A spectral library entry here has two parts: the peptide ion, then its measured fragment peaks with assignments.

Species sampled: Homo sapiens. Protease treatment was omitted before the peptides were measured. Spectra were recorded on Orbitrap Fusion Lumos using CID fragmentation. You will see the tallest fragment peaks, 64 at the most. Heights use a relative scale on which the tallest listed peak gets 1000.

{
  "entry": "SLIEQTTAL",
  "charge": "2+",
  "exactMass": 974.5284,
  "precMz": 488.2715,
  "Mz": [151.07, 151.08, 178.25, 178.26, 178.27, 201.12, 202.11, 203.14, 215.13, 219.13, 227.14, 245.15, 245.98, 284.68, 304.19, 314.21, 329.18, 330.17, 332.07, 345.24, 347.19, 358.11, 400.99, 405.23, 413.72, 414.21, 418.99, 422.72, 425.77, 434.72, 437.22, 442.26, 443.25, 444.27, 446.21, 452.24, 453.18, 459.21, 459.29, 470.16, 470.25, 471.14, 471.24, 471.28, 473.72, 517.30, 524.65, 533.29, 561.08, 571.31, 611.30, 628.38, 629.25, 629.31, 646.34, 662.34, 672.36, 741.42, 755.40, 757.37, 773.40, 826.43, 827.42, 844.44],
  "relInt": [55, 67, 1000, 471, 55, 39, 21, 88, 21, 44, 18, 18, 76, 17, 69, 73, 101, 94, 21, 19, 612, 70, 78, 363, 195, 152, 68, 20, 18, 20, 46, 38, 128, 49, 139, 22, 22, 62, 19, 60, 293, 61, 33, 87, 67, 69, 19, 131, 42, 296, 46, 17, 19, 775, 52, 95, 77, 20, 43, 114, 96, 111, 75, 454],
  "ann": ["", "", "", "", "", "b2", "", "y2", "", "", "", "", "", "", "y3", "b3", "", "", "", "", "", "", "", "y4", "", "", "", "", "", "", "", "", "b4", "", "", "", "", "", "", "", "", "", "", "", "", "", "", "y5", "", "b5", "", "", "", "", "", "y6", "b6", "", "b7-18", "", "b7", "b8-18", "b8-17", "b8"]
}
ID confidence: 99%